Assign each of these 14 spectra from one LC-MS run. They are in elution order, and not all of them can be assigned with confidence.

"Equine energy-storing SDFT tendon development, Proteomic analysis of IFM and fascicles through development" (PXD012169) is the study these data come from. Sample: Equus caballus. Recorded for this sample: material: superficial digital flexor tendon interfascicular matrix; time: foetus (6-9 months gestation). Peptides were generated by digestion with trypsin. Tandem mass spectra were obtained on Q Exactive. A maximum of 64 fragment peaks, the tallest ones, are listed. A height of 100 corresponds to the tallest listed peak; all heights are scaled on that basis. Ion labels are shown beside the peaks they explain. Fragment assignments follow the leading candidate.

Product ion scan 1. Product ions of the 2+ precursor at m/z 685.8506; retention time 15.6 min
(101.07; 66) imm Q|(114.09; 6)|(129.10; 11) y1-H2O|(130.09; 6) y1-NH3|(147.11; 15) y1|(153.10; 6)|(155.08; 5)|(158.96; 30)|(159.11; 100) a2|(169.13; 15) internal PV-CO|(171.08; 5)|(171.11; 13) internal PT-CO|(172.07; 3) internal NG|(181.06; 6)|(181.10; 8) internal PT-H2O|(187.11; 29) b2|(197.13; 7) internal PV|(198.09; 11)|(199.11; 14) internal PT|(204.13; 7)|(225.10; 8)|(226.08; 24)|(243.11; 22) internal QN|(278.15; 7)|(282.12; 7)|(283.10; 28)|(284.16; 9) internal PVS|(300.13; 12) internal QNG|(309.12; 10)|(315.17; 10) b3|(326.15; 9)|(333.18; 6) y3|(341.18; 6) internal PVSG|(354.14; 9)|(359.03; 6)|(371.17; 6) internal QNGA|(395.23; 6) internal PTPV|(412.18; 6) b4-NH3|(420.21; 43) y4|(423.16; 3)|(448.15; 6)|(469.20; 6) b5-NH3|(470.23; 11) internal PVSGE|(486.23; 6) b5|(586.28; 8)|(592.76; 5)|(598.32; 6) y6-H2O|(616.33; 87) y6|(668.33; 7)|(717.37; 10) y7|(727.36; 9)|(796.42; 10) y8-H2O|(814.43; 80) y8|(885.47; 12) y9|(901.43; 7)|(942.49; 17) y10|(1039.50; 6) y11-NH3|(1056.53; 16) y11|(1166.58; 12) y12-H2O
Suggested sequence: SVQNGAPTPVSGEK - firm, 99%
Bond coverage: 10 of 13

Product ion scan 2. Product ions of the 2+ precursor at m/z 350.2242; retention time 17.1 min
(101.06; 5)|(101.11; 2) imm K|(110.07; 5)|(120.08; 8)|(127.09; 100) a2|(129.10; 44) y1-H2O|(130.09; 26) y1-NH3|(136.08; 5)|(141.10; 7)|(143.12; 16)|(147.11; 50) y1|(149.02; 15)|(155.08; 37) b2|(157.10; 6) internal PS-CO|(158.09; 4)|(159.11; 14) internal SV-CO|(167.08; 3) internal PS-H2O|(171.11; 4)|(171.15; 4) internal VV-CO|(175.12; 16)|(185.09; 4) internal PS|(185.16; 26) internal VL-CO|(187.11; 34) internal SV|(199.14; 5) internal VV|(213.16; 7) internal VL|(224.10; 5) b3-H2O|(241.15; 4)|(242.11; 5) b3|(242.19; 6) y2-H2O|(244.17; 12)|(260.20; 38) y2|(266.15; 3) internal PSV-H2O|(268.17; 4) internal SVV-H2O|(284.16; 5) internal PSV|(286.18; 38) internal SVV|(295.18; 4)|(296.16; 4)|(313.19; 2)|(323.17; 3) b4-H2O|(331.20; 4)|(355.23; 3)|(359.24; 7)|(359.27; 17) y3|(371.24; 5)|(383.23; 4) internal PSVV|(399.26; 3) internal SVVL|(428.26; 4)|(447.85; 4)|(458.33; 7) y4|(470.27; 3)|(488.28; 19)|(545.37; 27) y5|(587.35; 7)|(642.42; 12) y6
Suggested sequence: GPSVVLK - firm, 99%
Bond coverage: 6 of 6

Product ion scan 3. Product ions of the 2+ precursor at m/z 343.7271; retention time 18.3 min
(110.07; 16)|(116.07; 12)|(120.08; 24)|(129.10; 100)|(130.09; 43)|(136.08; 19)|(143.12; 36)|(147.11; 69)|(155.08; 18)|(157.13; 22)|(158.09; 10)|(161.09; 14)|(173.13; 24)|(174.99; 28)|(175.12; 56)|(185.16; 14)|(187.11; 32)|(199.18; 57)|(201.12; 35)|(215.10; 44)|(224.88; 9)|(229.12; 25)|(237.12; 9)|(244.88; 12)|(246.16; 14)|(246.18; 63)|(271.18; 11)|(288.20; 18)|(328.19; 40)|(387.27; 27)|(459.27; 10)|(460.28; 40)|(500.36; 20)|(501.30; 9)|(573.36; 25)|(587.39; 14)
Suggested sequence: unknown

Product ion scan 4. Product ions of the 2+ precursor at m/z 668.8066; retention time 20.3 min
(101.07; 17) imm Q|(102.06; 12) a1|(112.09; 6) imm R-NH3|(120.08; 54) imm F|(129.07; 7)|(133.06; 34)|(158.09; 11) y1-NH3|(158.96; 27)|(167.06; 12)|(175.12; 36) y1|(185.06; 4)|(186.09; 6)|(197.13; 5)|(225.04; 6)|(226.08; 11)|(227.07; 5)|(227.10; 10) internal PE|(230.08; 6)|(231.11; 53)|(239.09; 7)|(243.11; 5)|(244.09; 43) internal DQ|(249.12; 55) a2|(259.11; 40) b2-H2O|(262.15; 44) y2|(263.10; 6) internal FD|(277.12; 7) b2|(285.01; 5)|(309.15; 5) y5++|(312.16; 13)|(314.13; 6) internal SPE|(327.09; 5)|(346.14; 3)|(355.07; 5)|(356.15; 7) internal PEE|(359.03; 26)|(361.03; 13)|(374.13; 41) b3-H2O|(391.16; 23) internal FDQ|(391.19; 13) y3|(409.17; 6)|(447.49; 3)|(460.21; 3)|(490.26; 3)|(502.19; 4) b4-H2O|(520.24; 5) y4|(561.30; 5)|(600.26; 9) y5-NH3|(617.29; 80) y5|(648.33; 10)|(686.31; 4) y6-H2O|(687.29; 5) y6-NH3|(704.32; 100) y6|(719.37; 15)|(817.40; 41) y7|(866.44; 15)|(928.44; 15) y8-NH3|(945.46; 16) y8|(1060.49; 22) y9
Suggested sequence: EFDQLSPEESR - firm, 99%
Bond coverage: 9 of 10

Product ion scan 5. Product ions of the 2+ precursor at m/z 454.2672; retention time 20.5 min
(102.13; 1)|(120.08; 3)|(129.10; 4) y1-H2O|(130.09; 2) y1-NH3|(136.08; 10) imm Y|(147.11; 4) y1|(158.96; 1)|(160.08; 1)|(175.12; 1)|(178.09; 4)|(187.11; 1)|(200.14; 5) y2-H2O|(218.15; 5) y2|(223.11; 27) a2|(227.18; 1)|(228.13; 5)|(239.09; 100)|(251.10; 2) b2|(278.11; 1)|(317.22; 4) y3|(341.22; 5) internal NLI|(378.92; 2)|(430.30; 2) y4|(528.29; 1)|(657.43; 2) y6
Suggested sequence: SYNLIVAK - firm, 99%
Bond coverage: 5 of 7

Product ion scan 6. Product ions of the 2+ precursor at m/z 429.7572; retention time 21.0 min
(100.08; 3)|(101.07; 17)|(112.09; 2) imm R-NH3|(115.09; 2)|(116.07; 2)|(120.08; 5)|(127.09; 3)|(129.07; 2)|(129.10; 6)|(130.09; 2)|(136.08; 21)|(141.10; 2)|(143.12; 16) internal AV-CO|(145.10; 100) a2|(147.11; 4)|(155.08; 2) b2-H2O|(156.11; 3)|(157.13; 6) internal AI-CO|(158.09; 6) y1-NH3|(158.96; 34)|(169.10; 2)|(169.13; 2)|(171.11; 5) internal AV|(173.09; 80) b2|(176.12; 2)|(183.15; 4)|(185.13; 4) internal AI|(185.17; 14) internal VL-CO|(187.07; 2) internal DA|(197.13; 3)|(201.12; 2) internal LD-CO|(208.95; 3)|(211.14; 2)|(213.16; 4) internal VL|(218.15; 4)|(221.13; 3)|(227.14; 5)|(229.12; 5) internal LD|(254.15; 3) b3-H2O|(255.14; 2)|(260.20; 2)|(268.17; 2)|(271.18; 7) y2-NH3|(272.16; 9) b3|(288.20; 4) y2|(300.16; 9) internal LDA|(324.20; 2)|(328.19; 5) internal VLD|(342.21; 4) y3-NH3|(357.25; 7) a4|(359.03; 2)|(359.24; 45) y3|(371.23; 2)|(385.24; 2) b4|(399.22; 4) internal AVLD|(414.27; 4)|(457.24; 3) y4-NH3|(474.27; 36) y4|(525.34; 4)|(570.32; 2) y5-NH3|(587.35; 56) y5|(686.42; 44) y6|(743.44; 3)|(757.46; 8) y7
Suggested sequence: TAVLDAIR - firm, 99%
Bond coverage: 6 of 7

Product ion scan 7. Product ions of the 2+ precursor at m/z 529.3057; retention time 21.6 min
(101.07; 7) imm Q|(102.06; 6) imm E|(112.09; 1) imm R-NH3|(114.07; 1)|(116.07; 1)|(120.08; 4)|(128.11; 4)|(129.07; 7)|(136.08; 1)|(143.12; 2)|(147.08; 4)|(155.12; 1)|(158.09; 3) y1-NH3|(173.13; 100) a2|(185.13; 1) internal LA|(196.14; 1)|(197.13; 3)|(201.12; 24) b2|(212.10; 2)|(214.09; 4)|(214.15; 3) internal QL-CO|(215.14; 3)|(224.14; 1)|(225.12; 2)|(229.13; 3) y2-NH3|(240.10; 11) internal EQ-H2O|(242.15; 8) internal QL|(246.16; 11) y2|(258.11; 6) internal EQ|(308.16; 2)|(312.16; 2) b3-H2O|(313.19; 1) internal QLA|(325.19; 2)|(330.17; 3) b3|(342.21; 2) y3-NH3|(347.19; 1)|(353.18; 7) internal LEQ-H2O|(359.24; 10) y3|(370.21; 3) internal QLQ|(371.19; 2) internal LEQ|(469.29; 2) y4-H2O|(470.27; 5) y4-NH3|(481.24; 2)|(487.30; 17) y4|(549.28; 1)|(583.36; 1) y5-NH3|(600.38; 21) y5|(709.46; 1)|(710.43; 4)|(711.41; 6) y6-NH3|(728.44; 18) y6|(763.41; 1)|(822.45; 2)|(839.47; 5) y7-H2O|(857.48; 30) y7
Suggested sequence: SLEQLQLAR - firm, 99%
Bond coverage: 6 of 8

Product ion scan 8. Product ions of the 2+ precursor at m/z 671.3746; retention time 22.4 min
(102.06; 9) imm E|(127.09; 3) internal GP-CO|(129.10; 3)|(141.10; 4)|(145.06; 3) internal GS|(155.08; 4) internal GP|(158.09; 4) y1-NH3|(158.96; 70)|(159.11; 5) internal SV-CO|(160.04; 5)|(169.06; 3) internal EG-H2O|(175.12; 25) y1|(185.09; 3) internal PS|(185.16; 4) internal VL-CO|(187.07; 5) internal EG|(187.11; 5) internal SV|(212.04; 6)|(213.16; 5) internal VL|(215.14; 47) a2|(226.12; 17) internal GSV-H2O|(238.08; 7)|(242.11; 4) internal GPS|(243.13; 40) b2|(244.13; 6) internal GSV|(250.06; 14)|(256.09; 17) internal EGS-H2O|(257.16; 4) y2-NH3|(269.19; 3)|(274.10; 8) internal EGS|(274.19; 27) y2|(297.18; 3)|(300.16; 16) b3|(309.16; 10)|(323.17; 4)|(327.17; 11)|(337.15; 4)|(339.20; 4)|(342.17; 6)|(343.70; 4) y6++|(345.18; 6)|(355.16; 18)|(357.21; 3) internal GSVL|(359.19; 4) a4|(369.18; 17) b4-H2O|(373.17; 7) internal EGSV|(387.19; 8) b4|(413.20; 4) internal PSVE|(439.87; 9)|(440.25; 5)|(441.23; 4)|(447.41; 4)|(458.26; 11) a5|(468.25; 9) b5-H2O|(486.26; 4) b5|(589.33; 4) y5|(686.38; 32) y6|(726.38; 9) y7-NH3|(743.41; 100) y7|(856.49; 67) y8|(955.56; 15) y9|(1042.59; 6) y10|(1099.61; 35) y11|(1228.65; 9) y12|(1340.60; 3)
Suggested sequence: IEGSVLGPSVEVR - firm, 99%
Bond coverage: 10 of 12

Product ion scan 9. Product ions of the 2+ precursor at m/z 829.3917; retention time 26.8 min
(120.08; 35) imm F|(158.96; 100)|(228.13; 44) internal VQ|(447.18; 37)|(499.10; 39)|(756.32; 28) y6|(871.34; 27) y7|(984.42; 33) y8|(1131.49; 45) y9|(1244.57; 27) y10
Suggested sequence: ADVQLFLDDESYSR - good, 90%
Bond coverage: 5 of 13

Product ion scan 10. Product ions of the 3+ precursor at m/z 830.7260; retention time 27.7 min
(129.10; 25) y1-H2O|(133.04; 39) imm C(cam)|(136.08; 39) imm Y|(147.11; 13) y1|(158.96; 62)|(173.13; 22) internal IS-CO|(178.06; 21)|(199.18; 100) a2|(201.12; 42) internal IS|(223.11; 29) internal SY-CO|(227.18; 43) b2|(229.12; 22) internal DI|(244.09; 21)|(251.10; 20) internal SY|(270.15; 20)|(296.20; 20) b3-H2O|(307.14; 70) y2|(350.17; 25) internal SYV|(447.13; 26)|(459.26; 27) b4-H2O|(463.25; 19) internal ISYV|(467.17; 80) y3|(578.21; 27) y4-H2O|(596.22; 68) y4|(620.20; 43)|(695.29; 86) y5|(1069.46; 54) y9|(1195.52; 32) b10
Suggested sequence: LISYVC(+57.02)SQEDILSSSIVEC(+57.02)C(+57.02)K - good, 90%
Bond coverage: 8 of 20

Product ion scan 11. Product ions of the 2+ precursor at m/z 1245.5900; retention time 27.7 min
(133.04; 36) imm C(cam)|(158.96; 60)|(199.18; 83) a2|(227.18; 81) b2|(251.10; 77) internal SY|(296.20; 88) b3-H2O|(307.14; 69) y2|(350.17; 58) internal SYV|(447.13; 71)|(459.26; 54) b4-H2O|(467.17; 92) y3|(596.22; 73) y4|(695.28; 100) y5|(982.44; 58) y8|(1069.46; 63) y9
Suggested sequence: LISYVC(+57.02)SQEDILSSSIVEC(+57.02)C(+57.02)K - good, 90%
Bond coverage: 7 of 20

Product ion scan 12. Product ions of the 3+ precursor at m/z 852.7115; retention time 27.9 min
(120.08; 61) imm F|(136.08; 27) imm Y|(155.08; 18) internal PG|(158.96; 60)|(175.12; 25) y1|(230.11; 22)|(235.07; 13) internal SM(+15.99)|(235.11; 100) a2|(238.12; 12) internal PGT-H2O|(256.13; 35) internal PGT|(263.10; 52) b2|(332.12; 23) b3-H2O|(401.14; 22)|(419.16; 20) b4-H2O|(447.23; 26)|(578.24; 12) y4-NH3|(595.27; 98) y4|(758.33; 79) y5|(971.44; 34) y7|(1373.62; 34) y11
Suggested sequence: DFSSVQGVSM(+15.99)EPGTFNVYPC(+57.02)YR - good, 90%
Bond coverage: 6 of 21

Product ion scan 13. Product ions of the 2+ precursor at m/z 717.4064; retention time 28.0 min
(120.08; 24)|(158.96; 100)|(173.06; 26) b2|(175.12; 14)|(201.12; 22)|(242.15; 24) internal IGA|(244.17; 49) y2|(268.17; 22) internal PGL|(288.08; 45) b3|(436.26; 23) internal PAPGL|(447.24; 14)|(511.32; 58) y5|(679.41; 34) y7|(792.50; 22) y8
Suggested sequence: GDDIGALLPAPGLPK - good, 90%
Bond coverage: 6 of 14

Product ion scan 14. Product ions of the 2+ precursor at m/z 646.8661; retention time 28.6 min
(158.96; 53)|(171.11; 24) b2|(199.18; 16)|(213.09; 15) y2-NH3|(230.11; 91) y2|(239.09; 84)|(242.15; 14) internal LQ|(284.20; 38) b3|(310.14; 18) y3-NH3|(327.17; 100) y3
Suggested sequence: VALILQNVDPPN - good, 90%
Bond coverage: 4 of 11